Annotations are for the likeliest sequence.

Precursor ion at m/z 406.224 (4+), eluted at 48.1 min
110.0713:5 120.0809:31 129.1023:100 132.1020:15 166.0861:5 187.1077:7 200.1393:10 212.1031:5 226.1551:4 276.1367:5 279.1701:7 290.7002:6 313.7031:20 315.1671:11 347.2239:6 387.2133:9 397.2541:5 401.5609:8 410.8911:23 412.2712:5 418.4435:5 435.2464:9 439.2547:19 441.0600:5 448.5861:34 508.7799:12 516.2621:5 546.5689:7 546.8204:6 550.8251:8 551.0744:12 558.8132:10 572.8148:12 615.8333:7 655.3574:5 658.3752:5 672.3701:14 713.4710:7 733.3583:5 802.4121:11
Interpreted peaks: 120.0809: Imm-F, 132.1020: y1, 200.1393: b2, 276.1367: int(FGA), 315.1671: b3, 387.2133: b11 3+, 410.8911: b12 3+, 448.5861: b13 3+, 615.8333: b12 2+, 672.3701: b13 2+
What it could be:
* AKDVKFGADARALM[Oxidation]L - 0.90
Modified residues: oxidation on M14 | Calculated mass: 1620.8658 Da | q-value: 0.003 | From protein: 60 kDa heat shock protein, mitochondrial (HSPD1, P10809) | Location: 27-41 | Protein's organism: Homo sapiens | Precursor neutral mass: 1620.867 Da | Residues the ladder does not order: A1-K2, V4-R11

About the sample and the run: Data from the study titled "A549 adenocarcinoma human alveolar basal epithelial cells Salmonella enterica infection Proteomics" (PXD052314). The study covers Escherichia coli and Homo sapiens. Sample details: strain: A549; material: cells. Data were acquired on peptides that had not been treated with a protease. Which instrument and fragmentation? Orbitrap Exploris 480 and HCD.